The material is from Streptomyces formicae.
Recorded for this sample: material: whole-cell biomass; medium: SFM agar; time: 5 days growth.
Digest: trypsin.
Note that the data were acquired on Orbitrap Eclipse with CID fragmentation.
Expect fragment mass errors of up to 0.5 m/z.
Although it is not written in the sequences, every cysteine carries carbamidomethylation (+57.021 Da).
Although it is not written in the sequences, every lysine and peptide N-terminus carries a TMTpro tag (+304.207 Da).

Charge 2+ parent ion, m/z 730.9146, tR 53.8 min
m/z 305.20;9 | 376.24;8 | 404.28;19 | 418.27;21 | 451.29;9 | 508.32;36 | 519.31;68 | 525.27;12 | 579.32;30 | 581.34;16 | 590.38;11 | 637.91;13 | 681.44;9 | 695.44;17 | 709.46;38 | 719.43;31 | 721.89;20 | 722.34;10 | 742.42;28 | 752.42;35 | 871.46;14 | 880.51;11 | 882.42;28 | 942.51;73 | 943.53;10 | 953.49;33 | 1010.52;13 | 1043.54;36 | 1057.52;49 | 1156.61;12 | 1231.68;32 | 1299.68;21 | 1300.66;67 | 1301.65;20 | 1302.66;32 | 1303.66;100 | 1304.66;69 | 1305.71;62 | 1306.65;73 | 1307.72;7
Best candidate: VDAEYAGK
Confidence: confident
Formula: C53[13C]14H107N11[15N]4O20
Monoisotopic mass: 1459.8168 Da
Precursor mass error: -1.5 ppm
Bonds covered: 7 of 7
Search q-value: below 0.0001
Organism: Streptomyces formicae
Precursor neutral mass: 1459.815 Da
Order taken from the database: none
Labelled peaks: a1 (376.24), b1 (404.28), y1 (451.29), y2 (508.32), b2 (519.31), y3 (579.32), b3 (590.38), b4 (719.43), precursor-H2O 2+ (721.89), y4 (742.42), y5 (871.46), b5 (882.42), y6 (942.51), y6 isotope (943.53), b6 (953.49), b7 (1010.52), y7 (1057.52)